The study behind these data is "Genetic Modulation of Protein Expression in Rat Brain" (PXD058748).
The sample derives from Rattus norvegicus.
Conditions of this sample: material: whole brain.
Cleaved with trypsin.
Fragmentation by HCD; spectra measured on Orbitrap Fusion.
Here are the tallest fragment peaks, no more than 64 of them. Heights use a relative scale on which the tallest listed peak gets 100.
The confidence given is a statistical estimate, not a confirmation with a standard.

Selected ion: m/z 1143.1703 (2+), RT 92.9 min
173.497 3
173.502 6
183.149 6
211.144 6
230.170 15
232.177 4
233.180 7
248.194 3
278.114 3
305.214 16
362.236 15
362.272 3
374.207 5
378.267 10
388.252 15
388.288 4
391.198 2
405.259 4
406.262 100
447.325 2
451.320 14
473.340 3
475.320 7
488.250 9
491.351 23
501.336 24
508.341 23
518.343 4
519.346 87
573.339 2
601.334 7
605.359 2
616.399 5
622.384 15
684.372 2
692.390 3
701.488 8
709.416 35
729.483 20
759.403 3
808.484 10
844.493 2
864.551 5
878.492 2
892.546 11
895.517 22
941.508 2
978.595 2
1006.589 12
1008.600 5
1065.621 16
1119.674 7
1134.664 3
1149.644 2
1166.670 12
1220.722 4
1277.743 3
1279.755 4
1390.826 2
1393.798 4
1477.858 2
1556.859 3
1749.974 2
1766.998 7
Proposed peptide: (tmtpro)-TIPLYNLTGLSVSNGK(tmtpro) (confidence 99%)
Explained intensity: 84%
Cleavages seen: 15 of 15
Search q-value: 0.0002
Organism: Rattus norvegicus
Measured neutral mass: 2284.326 Da
Order not shown by the fragments: none
Fragment assignments: 183.149 internal IP-CO, 211.144 internal IP, 278.114 internal YN, 305.214 cleaved tag, 374.207 internal PLY, 378.267 a1, 391.198 internal LYN, 406.262 b1, 451.320 y1, 488.250 internal PLYN, 491.351 a2, 501.336 b2-H2O, 508.341 y2, 519.346 b2, 601.334 internal PLYNL, 605.359 y3-NH3, 616.399 b3, 622.384 y3, 692.390 y4-NH3, 701.488 a4, 709.416 y4, 729.483 b4, 808.484 y5, 864.551 a5, 878.492 y6-NH3, 892.546 b5, 895.517 y6, 978.595 a6, 1006.589 b6, 1008.600 y7, 1065.621 y8, 1119.674 b7, 1134.664 p-NH3(2+), 1149.644 y9-NH3, 1166.670 y9, 1220.722 b8, 1277.743 b9, 1279.755 y10, 1390.826 b10, 1393.798 y11, 1477.858 b11, 1556.859 y12, 1749.974 y14-NH3, 1766.998 y14